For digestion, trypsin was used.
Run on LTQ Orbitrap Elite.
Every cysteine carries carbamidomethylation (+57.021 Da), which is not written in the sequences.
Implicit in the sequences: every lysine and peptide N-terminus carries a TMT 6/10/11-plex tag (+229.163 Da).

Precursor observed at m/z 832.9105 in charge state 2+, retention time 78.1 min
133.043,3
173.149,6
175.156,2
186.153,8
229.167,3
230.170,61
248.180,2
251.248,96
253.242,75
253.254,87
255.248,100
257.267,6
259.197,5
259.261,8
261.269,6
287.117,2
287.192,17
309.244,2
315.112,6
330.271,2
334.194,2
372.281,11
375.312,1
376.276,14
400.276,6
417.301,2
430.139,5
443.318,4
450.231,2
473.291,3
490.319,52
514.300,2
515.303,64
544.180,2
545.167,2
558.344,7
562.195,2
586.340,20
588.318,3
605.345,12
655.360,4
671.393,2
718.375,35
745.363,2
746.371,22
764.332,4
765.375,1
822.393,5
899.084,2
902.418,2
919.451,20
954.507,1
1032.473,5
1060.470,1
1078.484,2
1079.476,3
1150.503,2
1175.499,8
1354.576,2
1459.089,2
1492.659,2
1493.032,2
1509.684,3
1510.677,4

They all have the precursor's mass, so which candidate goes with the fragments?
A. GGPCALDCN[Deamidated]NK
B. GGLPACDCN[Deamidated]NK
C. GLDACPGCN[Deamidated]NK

C, which is GLDACPGCN[Deamidated]NK.

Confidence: 99%
Fragment annotation: 376.276 = y1+, 490.319 = y2+, 605.345 = y3+, 765.375 = y4+, 822.393 = y5+, 919.451 = y6+, 1079.476 = y7+, 287.192 = b1+, 400.276 = b2+, 515.303 = b3+, 586.340 = b4+, 746.371 = b5+, 1060.470 = b8+, 1175.499 = b9+, 473.291 = y2-NH3+, 588.318 = y3-NH3+, 902.418 = y6-NH3+, 259.197 = a1+, 372.281 = a2+, 558.344 = a4+, 718.375 = a5+, 1032.473 = a8+, 315.112 = internal CPG, 430.139 = internal PGCN[Deamidated], 544.180 = internal PGCN[Deamidated]N, 133.043 = immonium C(cam), 230.170 = tag ion